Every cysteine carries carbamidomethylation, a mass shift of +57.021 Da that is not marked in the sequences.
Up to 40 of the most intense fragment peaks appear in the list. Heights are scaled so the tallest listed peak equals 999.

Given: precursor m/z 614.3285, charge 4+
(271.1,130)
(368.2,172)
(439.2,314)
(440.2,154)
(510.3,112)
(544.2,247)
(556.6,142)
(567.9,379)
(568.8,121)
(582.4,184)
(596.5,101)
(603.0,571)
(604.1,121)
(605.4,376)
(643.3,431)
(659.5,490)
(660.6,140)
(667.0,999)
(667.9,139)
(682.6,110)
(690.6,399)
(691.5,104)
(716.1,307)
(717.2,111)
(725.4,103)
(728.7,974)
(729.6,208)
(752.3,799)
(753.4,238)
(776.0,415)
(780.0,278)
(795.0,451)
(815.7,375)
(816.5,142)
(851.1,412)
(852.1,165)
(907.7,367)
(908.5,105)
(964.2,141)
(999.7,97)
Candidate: AGAANAALLAAQILAQHDAELHQR picked at isotope +1, 85%
Modifications: none
Molecular formula: C105H173N35O33
Calculated mass: 2452.2935 Da
Explained intensity: 75%
Assigned peaks: 271.1 [b(4)], 368.2 [b(5)-NH3], 510.3 [b(7)-NH3], 544.2 [y(14)+++], 603.0 [y(10)++], 605.4 [y(16)+++], 643.3 [y(17)+++], 659.5 [y(11)++], 667.0 [y(18)+++], 682.6 [y(5)], 690.6 [y(19)+++], 716.1 [y(12)++], 725.4 [a(9) or b(16)++], 728.7 [y(20)+++], 752.3 [y(21)+++], 776.0 [y(22)+++], 780.0 [y(13)++], 795.0 [y(23)+++], 815.7 [y(14)++], 851.1 [y(15)++ or b(18)++], 907.7 [y(16)++], 964.2 [y(17)++], 999.7 [y(18)++]

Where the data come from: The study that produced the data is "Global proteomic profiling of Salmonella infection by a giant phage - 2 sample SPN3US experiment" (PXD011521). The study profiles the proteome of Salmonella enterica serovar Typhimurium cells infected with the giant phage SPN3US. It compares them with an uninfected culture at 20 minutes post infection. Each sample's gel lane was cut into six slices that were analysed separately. Digest: trypsin. Analysis was carried out on LTQ Orbitrap Velos. Fragment masses are of low resolution, good to about 0.5 m/z.